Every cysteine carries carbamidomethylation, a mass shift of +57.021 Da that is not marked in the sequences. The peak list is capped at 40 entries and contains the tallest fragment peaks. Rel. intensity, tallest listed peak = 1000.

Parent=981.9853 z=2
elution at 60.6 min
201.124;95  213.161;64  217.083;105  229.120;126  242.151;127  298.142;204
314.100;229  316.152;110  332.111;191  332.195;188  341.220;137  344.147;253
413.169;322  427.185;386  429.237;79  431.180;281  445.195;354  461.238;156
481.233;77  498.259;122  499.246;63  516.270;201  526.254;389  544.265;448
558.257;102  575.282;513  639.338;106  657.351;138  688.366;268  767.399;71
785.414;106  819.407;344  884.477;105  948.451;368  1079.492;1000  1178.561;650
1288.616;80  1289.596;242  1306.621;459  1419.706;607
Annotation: 332.195 -> y_3 +NAK, 461.238 -> y_4 +E, 575.282 -> y_5 +N, 688.366 -> y_6 +I, 819.407 -> y_7 +M, 948.451 -> y_8 +E, 1079.492 -> y_9 +M, 1178.561 -> y_10 +V, 1306.621 -> y_11 +Q, 1419.706 -> y_12 +L, 229.120 -> b_2 +LD, 344.147 -> b_3 +D, 445.195 -> b_4 +T, 544.265 -> b_5 +V, 657.351 -> b_6 +L, 785.414 -> b_7 +Q, 884.477 -> b_8 +V, 558.257 -> y_5-NH3, 1288.616 -> y_11-H2O, 1289.596 -> y_11-NH3, 427.185 -> b_4-H2O, 526.254 -> b_5-H2O, 639.338 -> b_6-H2O, 767.399 -> b_7-H2O, 201.124 -> a_2, 316.152 -> a_3, 516.270 -> a_5, 213.161 -> internal-VL, 217.083 -> internal-DT, 242.151 -> internal-LQ, 314.100 -> internal-DDT-H2O, 332.111 -> internal-DDT, 341.220 -> internal-VLQ, 429.237 -> internal-DTVL, 431.180 -> internal-DDTV
Putative peptide: LDDTVLQVMEMINENAK
Certainty: 99%
Precursor error: +6.2 ppm | Bond coverage: 13 of 16 | Protein match: Chondroitin sulfate synthase 3 (CHSY3, Q70JA7) | Position in protein: 495-511 | Order not fixed by the main ion series: L1-D2, N15-K17

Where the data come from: The sample comes from Homo sapiens. Method used for fragmentation: HCD.